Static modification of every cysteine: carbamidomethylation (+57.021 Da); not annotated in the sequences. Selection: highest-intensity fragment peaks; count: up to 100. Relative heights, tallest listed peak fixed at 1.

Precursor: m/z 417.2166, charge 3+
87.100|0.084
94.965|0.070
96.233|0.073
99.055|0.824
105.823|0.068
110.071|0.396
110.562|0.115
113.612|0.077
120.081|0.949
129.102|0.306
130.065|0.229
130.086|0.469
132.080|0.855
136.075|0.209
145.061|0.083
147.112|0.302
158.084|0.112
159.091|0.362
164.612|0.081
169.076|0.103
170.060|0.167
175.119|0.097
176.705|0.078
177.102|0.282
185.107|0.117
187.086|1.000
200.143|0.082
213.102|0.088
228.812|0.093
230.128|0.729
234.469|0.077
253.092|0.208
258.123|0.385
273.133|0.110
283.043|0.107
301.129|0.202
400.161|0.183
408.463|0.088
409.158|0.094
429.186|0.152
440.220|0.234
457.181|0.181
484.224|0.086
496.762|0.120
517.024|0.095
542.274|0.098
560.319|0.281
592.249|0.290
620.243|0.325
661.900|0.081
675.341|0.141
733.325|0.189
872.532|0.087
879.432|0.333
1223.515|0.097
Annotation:
147.112  y1 +K
560.319  y4 +HYI
675.341  y5 +D
879.432  y7 +GF
440.220  y7^2+
496.762  y8^2+ +L
258.123  b2 +AW
129.102  y1-H2O
130.086  y1-NH3
230.128  a2
400.161  internal-FDH
457.181  internal-GFDH
110.071  imm(H)
120.081  imm(F)
136.075  imm(Y)
159.091  imm(W)
Putative peptide: AWLGFDHYIK (98%)
Mods: none
Formula: C62H84N14O14
Calculated mass: 1248.6291 Da
Precursor error: -0.9 ppm
Intensity explained: 44%
Neutral mass: 1248.628 Da

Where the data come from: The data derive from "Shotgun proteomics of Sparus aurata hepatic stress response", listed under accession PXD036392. The sample is from Sparus aurata. Cleaved with trypsin. Analysis was carried out on Q Exactive.